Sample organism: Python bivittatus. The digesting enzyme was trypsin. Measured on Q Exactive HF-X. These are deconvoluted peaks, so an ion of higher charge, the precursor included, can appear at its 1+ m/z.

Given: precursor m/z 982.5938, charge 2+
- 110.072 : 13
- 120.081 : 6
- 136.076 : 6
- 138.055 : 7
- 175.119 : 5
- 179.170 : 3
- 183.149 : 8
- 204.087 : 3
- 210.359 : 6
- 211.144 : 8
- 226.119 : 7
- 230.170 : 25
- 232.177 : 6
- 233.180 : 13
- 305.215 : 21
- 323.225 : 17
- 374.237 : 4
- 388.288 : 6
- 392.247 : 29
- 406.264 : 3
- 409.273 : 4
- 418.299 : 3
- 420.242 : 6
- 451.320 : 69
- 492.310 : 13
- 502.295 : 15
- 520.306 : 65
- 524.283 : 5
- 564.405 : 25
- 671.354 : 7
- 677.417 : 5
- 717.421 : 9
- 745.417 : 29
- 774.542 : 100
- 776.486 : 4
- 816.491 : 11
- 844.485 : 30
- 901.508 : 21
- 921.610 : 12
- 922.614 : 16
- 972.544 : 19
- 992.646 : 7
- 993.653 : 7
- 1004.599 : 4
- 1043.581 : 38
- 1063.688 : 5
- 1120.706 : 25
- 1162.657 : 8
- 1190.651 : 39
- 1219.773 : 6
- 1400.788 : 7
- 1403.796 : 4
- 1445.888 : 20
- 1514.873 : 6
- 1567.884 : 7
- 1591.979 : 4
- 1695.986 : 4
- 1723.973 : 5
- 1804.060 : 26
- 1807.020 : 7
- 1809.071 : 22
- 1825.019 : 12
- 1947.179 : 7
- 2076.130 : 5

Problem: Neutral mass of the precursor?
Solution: Neutral mass: 1963.173 Da; formula: (m/z − 1.00728) × 2.

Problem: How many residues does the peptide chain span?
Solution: 13 residues.

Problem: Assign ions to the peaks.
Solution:
451.32: y1 +K[TMTpro]
564.41: y2 +I
774.54: y4 +PL
921.61: y5 +F
992.65: y6 +A
1063.69: y7 +A
1120.71: y8 +G
1219.77: y9 +V
392.25: b1 +[TMTpro]-S
520.31: b2 +Q
745.42: b4 +PQ
844.49: b5 +V
901.51: b6 +G
972.54: b7 +A
1043.58: b8 +A
1190.65: b9 +F
1400.79: b11 +PL
502.30: b2-H2O
492.31: a2
717.42: a4
816.49: a5
1162.66: a9
183.15: internal-PL-CO
211.14: internal-PL
226.12: internal-QP
524.28: internal-PQVGAA
120.08: F immonium
305.22: whole tag
993.65: y6 iso1

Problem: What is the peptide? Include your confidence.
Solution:
1) [TMTpro]-SQPQVGAAFPLIK[TMTpro]: 99%

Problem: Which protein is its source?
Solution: X-ray repair cross-complementing protein 5 (XRCC5, A0A9F2Q2L1), residues 398 to 410.

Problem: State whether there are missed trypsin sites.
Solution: Missed sites: 0.

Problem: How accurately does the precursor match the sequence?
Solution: Calculated m/z 982.5949 implies an error of -1.1 ppm.